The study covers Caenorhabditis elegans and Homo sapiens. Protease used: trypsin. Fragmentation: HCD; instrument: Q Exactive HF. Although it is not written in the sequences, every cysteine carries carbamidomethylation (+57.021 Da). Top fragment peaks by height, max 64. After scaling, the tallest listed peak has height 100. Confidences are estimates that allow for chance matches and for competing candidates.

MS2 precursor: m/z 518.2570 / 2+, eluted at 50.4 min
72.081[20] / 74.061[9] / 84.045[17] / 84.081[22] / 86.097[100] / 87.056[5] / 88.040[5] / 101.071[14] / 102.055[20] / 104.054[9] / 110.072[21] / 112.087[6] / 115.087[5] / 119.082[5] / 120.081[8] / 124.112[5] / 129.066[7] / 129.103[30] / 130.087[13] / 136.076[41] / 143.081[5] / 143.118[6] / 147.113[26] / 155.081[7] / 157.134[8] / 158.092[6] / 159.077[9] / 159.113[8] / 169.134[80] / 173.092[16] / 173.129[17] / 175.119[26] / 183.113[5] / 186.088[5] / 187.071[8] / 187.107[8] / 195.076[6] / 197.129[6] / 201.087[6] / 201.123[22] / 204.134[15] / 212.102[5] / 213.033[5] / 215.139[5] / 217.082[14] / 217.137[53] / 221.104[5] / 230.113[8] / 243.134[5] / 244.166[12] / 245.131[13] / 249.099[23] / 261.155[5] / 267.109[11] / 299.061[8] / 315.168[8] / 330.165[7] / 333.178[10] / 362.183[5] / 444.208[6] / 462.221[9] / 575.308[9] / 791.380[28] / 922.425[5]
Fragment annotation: 84.05: immonium E-H2O; 84.08: immonium K-NH3; 86.10: immonium L/I; 102.06: immonium E; 104.05: immonium M; 129.10: y1-H2O; 130.09: y1-NH3; 147.11: y1; 187.11: y2-NH3; 204.13: y2; 217.14: a2; 245.13: b2; 315.17: y3-H2O; 330.17: internal-SEI; 333.18: y3; 444.21: y4-H2O; 462.22: y4; 575.31: y5; 791.38: y7; 922.43: y8
Rank 1: LMSEIEEGK
Confidence: confident
Cleavages seen: 7 of 8 | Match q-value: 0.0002 | Protein match: ABC transporter domain-containing protein (abcf-1, Q19554) | Position in protein: 173-181 | Organism: Caenorhabditis elegans | Neutral mass: 1034.499 Da | Order taken from the database: S3-E4